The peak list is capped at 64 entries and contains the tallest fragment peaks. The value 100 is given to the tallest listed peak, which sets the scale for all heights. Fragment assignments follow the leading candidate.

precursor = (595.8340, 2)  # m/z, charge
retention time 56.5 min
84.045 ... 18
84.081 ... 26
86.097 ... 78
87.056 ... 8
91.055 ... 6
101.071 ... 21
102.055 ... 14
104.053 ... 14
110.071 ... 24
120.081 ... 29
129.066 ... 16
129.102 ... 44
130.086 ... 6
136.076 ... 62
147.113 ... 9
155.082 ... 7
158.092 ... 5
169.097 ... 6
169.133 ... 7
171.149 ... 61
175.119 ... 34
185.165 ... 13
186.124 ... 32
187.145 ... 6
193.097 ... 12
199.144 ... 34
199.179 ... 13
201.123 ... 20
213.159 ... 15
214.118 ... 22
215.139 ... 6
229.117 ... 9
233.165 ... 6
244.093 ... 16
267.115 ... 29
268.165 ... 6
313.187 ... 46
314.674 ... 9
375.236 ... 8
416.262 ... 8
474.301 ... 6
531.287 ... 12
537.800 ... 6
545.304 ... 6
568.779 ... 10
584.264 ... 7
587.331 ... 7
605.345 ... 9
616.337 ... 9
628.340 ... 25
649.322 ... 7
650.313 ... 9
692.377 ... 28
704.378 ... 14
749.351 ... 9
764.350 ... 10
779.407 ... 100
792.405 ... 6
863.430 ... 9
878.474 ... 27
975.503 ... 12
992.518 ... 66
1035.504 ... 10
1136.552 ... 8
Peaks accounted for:
y1+ +R 175.12
y3+ +SL 375.24
y4+ +V 474.30
y5+ +M 605.35
y6+ +S 692.38
y7+ +S 779.41
y8+ +V 878.47
y9+ +N 992.52
b2+ +VV 199.14
b3+ +N 313.19
y1-NH3+ 158.09
y5-H2O+ 587.33
a2+ 171.15
internal-VN-CO 186.12
internal-SL 201.12
internal-VN 214.12
imm(L/I) 86.10
imm(N) 87.06
imm(M) 104.05
Interpretation: VVNVSSMVSLR (99%)
Modifications: none
Chemical formula: C50H91N15O16S
Calculated mass: 1189.6489 Da
Mass error: +3.8 ppm
Explained intensity: 50%
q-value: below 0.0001
From protein: Carbonyl reductase [NADPH] 1 (Cbr1, P48758)
Position in protein: 135-145
Organism: Mus musculus
Residues whose order the peaks leave open: S9-L10
Looks chimeric with: GADIMYTGTLDC(cam)WRK [z=3] - b2+ 129.07, y1+ 147.11, b3+ 244.09, y4+ 649.32, y5+ 764.35, y8+ 1035.50, y9+ 1136.55

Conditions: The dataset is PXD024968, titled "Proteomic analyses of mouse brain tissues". This one is from Mus musculus. Proteolysis was carried out with trypsin. Peptides were fragmented with HCD and the spectra were recorded on Q Exactive HF.